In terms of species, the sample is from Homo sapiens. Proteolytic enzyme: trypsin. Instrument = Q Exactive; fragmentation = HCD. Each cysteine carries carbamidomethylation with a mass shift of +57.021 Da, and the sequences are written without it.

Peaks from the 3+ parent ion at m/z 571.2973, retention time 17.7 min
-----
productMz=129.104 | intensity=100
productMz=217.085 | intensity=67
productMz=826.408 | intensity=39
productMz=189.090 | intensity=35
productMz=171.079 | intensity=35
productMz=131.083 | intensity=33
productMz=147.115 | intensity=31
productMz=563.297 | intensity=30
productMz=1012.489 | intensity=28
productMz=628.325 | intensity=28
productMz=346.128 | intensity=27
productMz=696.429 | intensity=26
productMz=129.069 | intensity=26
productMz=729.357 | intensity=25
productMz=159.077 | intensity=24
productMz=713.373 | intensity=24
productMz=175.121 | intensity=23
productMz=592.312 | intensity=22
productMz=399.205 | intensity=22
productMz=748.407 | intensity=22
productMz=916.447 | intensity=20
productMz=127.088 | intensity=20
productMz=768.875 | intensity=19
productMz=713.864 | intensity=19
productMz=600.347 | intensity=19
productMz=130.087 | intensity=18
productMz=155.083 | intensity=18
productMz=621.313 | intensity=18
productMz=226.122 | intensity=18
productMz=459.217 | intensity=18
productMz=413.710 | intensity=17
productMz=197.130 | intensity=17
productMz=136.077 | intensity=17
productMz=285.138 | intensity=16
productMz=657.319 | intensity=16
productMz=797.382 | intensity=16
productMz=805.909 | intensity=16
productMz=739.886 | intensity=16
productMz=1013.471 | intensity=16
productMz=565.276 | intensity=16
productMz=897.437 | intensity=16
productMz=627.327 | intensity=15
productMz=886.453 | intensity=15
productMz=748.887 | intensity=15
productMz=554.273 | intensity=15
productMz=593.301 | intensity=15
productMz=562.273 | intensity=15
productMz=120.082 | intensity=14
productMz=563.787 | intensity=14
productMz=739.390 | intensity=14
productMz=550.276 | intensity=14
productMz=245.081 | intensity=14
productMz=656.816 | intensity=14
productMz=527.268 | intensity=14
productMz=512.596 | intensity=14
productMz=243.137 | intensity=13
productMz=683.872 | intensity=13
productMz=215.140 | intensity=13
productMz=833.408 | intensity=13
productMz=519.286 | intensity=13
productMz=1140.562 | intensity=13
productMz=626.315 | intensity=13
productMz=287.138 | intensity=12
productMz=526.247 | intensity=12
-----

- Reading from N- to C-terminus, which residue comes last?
  K, lysine.

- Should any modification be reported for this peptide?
  The answer is no.

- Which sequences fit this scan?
  TDELIKDAPTTQHDK (0.99)

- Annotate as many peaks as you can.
  y1-18 at 129.10; y1-17 at 130.09; y1 at 147.12; a2 at 189.09; b2 at 217.09; b3 at 346.13; y3 at 399.21; y7(2+) at 413.71; b4 at 459.22; y4 at 527.27; b5-18 at 554.27; y10-17(2+) at 562.27; precursor-18(3+) at 565.28; b11(2+) at 593.30; y11(2+) at 627.33; y12(2+) at 683.87; y6 at 729.36; y13-18(2+) at 739.39; y13-17(2+) at 739.89; y13(2+) at 748.41; y14-17(2+) at 797.38; y14(2+) at 805.91; y7 at 826.41; b8 at 886.45; y8 at 897.44; y9 at 1012.49; y10 at 1140.56